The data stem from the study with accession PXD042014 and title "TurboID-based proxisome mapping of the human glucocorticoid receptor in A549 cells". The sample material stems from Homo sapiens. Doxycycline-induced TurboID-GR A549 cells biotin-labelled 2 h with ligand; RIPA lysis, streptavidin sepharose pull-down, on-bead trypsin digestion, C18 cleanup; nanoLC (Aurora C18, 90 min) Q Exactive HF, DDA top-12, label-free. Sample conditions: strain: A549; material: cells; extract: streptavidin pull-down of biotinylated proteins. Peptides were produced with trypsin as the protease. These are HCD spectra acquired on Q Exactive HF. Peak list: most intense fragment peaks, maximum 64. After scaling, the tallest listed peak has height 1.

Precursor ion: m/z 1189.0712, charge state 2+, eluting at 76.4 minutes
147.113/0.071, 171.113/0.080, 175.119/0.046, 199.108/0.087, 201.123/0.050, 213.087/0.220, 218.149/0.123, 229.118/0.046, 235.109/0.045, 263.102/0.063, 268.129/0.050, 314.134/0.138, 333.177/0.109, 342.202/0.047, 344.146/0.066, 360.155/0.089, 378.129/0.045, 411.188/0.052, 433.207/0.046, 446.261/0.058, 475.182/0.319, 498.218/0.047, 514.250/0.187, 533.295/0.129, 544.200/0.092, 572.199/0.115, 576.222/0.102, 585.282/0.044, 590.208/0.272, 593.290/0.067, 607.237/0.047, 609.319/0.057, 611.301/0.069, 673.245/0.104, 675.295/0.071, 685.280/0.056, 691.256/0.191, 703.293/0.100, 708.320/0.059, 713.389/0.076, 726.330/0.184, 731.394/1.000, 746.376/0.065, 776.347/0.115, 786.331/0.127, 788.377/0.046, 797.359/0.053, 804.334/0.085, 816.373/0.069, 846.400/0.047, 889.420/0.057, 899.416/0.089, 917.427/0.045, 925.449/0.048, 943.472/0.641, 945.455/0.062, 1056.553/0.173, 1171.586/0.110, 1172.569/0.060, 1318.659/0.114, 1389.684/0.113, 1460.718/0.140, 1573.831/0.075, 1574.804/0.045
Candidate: TPDFDDLLAAFDIPDPTSLDAK (99%)
Modifications: none; Chemical formula: C107H161N23O38; Monoisotopic mass: 2376.1373 Da; Precursor error: -4.0 ppm; Share of listed intensity explained: 80%; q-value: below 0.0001; Taxon: Homo sapiens
Ions assigned:
147.113/0.071 y1, 171.113/0.080 a2, 175.119/0.046 ?, 199.108/0.087 b2, 201.123/0.050 y2-NH3, 213.087/0.220 PD internal, 218.149/0.123 y2, 229.118/0.046 DL internal, 235.109/0.045 DF-CO internal, 263.102/0.063 DF internal, 268.129/0.050 ?, 314.134/0.138 b3, 333.177/0.109 y3, 342.202/0.047 DLL internal, 344.146/0.066 DDL internal, 360.155/0.089 PDF internal, 378.129/0.045 DFD internal, 411.188/0.052 PDPT internal, 433.207/0.046 ?, 446.261/0.058 y4, 475.182/0.319 PDFD internal, 498.218/0.047 PDPTS internal, 514.250/0.187 PTSLD internal, 533.295/0.129 y5, 544.200/0.092 ?, 572.199/0.115 ?, 576.222/0.102 b5, 585.282/0.044 ?, 590.208/0.272 PDFDD internal, 593.290/0.067 ?, 607.237/0.047 ?, 609.319/0.057 ?, 611.301/0.069 PDPTSL internal, 673.245/0.104 b6-H2O, 675.295/0.071 ?, 685.280/0.056 ?, 691.256/0.191 b6, 703.293/0.100 PDFDDL internal, 708.320/0.059 ?, 713.389/0.076 y7-H2O, 726.330/0.184 ?, 731.394/1.000 y7, 746.376/0.065 ?, 776.347/0.115 a7, 786.331/0.127 b7-H2O, 788.377/0.046 ?, 797.359/0.053 ?, 804.334/0.085 b7, 816.373/0.069 ?, 846.400/0.047 ?, 889.420/0.057 ?, 899.416/0.089 b8-H2O, 917.427/0.045 b8, 925.449/0.048 y9-H2O, 943.472/0.641 y9, 945.455/0.062 ?, 1056.553/0.173 y10, 1171.586/0.110 y11, 1172.569/0.060 ?, 1318.659/0.114 y12, 1389.684/0.113 y13, 1460.718/0.140 y14, 1573.831/0.075 y15, 1574.804/0.045 ?